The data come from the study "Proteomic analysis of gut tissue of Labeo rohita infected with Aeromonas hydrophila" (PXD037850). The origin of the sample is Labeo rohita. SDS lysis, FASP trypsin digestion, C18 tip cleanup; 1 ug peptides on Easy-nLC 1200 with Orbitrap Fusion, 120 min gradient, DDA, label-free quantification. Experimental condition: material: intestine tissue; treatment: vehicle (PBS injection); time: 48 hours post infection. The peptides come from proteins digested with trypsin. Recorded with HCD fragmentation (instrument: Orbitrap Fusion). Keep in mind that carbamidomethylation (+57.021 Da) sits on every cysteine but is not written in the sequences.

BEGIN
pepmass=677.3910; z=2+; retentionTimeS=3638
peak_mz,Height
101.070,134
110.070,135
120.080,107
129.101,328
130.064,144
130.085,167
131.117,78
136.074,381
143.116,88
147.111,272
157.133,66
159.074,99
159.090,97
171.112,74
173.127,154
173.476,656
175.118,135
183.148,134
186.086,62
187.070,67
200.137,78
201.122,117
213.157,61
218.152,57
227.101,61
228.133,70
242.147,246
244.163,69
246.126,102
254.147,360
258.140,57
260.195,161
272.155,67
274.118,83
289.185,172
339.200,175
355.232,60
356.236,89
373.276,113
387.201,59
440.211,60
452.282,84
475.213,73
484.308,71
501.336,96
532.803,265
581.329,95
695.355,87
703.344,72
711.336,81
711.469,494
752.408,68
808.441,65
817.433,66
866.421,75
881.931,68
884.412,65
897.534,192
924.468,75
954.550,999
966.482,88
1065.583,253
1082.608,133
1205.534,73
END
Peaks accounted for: 147.111 [y1 +K] | 260.195 [y2 +I] | 373.276 [y3 +I] | 501.336 [y4 +Q] | 711.469 [y6 +PI] | 356.236 [y6++] | 897.534 [y8 +GE] | 954.550 [y9 +G] | 1082.608 [y10 +Q] | 159.074 [b2 +AS] | 272.155 [b3 +L] | 129.101 [y1-H2O] | 130.085 [y1-NH3] | 484.308 [y4-NH3] | 1065.583 [y10-NH3] | 532.803 [y10-H2O++] | 254.147 [b3-H2O] | 440.211 [b5-NH3] | 244.163 [a3] | 173.127 [internal-SL-CO] | 186.086 [internal-QG] | 187.070 [internal-GE] | 201.122 [internal-SL] | 227.101 [internal-EP] | 242.147 [internal-LQ] | 339.200 [internal-PIQ] | 355.232 [internal-IQI] | 452.282 [internal-PIQI] | 101.070 [immonium Q]
Sequence: ASLQGGEPIQIIK 0.99
Modifications: none; Monoisotopic mass: 1352.7664 Da; Share of listed intensity explained: 58%; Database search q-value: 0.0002; Species: Labeo rohita; Precursor neutral mass: 1352.767 Da; Residues whose order the peaks leave open: A1-S2, G6-E7, P8-I9